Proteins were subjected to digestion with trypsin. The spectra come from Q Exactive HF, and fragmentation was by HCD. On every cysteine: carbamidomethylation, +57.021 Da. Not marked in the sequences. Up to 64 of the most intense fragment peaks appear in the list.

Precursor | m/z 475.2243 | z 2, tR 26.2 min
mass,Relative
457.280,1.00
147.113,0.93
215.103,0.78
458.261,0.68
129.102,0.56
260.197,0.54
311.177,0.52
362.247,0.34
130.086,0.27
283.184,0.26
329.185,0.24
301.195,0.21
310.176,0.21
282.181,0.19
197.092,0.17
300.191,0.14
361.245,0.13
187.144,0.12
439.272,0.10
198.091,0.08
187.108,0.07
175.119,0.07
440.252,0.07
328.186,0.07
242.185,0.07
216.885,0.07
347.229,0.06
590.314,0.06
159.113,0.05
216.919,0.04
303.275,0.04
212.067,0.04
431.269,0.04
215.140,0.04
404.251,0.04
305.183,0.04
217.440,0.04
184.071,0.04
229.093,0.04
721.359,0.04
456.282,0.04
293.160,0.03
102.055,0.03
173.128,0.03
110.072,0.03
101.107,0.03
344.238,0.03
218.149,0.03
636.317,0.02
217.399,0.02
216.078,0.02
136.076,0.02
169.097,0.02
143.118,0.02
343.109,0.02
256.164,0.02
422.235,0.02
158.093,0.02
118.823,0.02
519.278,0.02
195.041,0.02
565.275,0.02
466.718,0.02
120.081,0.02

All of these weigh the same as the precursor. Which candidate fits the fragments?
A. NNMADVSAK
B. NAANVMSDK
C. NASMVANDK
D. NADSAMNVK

Option A: NNMADVSAK. Matched b and y ions per candidate: 8 for A, 1 for B, 1 for C and 1 for D.

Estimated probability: 99%
Assigned peaks:
* 101.107 = imm K
* 129.102 = y1-H2O
* 130.086 = y1-NH3
* 147.113 = y1
* 212.067 = b2-NH3
* 218.149 = y2
* 229.093 = b2
* 305.183 = y3
* 343.109 = b3-NH3
* 404.251 = y4
* 519.278 = y5
* 590.314 = y6
* 721.359 = y7